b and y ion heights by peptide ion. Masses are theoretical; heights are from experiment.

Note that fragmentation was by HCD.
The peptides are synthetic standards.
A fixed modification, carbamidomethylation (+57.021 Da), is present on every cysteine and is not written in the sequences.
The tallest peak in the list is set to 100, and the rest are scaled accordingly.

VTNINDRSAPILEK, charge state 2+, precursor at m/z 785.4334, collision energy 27
x=147.113 y=69 y1
x=201.123 y=7 b2
x=276.155 y=79 y2
x=315.166 y=20 b3
x=389.239 y=75 y3
x=428.250 y=12 b4
x=457.277 y=4 y8^2
x=486.249 y=12 b9^2
x=534.775 y=39 b10^2
x=591.317 y=36 b11^2
x=599.376 y=52 y5
x=628.354 y=5 y11^2
x=647.859 y=19 b12^2
x=657.320 y=18 b6
x=670.413 y=5 y6
x=685.375 y=45 y12^2
x=712.381 y=20 b13^2
x=735.899 y=37 y13^2
x=757.445 y=6 y7
x=813.421 y=7 b7
x=900.453 y=7 b8
x=913.547 y=35 y8
x=971.490 y=100 b9
x=1142.616 y=20 y10
x=1181.627 y=89 b11
x=1294.711 y=91 b12
x=1369.743 y=7 y12
x=1423.754 y=51 b13

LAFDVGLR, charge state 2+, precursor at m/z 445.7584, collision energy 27
x=175.119 y=8 y1
x=185.128 y=41 b2
x=345.224 y=22 y3
x=353.698 y=12 y6^2
x=444.293 y=35 y4
x=559.320 y=40 y5
x=706.388 y=100 y6
x=777.425 y=45 y7

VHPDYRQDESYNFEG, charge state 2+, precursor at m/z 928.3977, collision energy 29
x=237.135 y=100 b2
x=752.826 y=13 b12^2
x=810.334 y=4 y13^2
x=826.360 y=10 b13^2
x=878.864 y=10 y14^2
x=890.882 y=10 b14^2
x=1140.507 y=3 b9
x=1390.602 y=4 b11
x=1407.581 y=15 y11
x=1504.645 y=4 b12
x=1619.661 y=57 y13

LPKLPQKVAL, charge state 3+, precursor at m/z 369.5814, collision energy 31
x=132.102 y=26 y1
x=203.139 y=24 y2
x=211.144 y=7 b2
x=328.211 y=10 y6^2
x=339.239 y=100 b3
x=430.302 y=34 y4
x=448.800 y=9 y8^2
x=452.323 y=5 b4
x=497.326 y=11 y9^2
x=558.361 y=8 y5
x=655.414 y=87 y6
x=677.434 y=4 b6
x=768.498 y=25 y7
x=896.593 y=7 y8

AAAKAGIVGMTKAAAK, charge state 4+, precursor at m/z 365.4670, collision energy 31
x=143.081 y=43 b2
x=147.113 y=92 y1
x=218.150 y=27 y2
x=289.187 y=15 y3
x=295.187 y=14 y6^2
x=342.214 y=26 b4
x=360.224 y=47 y4
x=360.707 y=12 y7^2
x=389.218 y=57 y8^2
x=415.916 y=12 y13^3
x=438.752 y=50 y9^2
x=439.595 y=16 y14^3
x=463.275 y=10 y15^3
x=470.272 y=93 b6
x=488.319 y=26 y5
x=523.805 y=18 y11^2
x=559.324 y=35 y12^2
x=583.356 y=23 b7
x=589.367 y=64 y6
x=623.371 y=19 y13^2
x=720.407 y=26 y7
x=777.429 y=100 y8
x=876.497 y=23 y9

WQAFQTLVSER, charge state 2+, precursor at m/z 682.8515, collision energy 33
x=175.119 y=13 y1
x=304.162 y=3 y2
x=315.145 y=47 b2
x=386.182 y=23 b3
x=391.194 y=21 y3
x=490.262 y=15 y4
x=490.264 y=15 y8^2
x=533.251 y=2 b4
x=589.812 y=1 y10^2
x=603.346 y=13 y5
x=661.309 y=1 b5
x=704.394 y=28 y6
x=832.452 y=27 y7
x=875.441 y=1 b7
x=979.521 y=39 y8
x=1050.558 y=100 y9
x=1178.616 y=10 y10